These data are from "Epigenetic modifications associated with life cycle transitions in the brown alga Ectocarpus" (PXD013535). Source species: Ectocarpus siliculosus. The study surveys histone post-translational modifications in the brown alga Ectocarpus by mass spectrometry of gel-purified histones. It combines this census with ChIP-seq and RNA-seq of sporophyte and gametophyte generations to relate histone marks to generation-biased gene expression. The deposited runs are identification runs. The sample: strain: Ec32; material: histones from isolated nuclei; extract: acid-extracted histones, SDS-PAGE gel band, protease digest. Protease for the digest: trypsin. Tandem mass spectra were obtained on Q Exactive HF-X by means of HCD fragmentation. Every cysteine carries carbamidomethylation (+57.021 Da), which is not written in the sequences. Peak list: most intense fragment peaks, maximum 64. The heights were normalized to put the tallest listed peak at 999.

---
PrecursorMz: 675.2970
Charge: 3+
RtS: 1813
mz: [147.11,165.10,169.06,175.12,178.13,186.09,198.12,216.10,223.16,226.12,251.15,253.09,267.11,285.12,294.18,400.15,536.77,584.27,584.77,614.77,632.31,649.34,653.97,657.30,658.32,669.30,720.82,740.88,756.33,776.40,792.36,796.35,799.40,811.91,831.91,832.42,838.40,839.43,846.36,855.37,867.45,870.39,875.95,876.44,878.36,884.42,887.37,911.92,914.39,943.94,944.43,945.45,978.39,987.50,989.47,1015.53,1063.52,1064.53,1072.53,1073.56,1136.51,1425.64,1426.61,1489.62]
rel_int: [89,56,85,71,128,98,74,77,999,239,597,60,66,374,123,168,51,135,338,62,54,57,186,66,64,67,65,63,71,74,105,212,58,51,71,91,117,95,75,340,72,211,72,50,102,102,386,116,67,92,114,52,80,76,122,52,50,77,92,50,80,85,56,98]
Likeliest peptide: HIGTGGM[Oxidation]ADTRDPDALDHE (prob. 90%)
Mods: oxidation on M7
Elemental formula: C81H126N26O33S
Calculated monoisotopic mass: 2022.8701 Da
Matched intensity: 54%
Bonds covered: 7 of 18
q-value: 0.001
Neutral mass: 2022.869 Da
Residues the ladder does not order: H1-I2, G3-D9, T10-D12, P13-D14, H18-E19
What each peak is:
285.12 y2 +HE
400.15 y3 +D
584.27 y5 +AL
796.35 y7 +PD
584.77 y10++ +TRD
887.37 y17++
251.15 b2 +HI
614.77 b12++
720.82 b14++ +PD
756.33 b15++ +A
870.39 b17++ +LD
267.11 y2-H2O
855.37 y17-CH4SO++
792.36 b9-CH4SO
223.16 a2
653.97 precursor-CH4SO+++
216.10 int GTG
253.09 int DH